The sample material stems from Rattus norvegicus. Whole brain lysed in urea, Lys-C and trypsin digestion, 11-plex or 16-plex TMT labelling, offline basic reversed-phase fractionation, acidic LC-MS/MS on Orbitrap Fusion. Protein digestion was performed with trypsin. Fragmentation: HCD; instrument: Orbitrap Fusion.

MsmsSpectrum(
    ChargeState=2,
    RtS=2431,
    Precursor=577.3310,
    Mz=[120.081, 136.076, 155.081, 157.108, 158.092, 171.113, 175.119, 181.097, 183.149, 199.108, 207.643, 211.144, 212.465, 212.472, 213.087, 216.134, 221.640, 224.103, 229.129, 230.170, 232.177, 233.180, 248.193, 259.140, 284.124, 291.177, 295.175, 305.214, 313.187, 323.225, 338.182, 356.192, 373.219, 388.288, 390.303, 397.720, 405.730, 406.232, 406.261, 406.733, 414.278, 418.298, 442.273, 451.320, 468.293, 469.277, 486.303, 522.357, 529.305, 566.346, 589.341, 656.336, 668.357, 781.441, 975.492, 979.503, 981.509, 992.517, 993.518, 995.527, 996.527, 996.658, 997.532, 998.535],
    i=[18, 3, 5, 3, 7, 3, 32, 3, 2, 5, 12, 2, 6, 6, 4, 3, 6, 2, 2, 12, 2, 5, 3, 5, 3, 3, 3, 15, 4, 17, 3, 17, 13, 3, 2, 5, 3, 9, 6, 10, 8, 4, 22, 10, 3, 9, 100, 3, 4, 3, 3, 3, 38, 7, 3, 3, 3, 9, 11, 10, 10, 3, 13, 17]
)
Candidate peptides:
1) (tmtpro)-TFDLPTR - fairly confident
PTMs: a TMTpro tag on the N-terminus
Formula: C46[13C]7H85N11[15N]2O15
Monoisotopic mass: 1152.6464 Da
Explained intensity: 51%
Taxon: Rattus norvegicus
Measured neutral mass: 1152.647 Da
Order taken from the database: F2-D3, P5-T6
Peaks accounted for: 120.081 -> Imm-F, 157.108 -> y1-H2O+, 158.092 -> y1-NH3+, 171.113 -> int(PT-CO), 175.119 -> y1+, 181.097 -> int(PT-H2O), 183.149 -> int(LP-CO), 199.108 -> int(PT), 211.144 -> int(LP), 259.140 -> y2-NH3+, 305.214 -> whole tag, 356.192 -> y3-NH3+, 373.219 -> y3+, 406.261 -> b1+, 468.293 -> y4-H2O+, 469.277 -> y4-NH3+, 486.303 -> y4+, 668.357 -> b3+, 781.441 -> b4+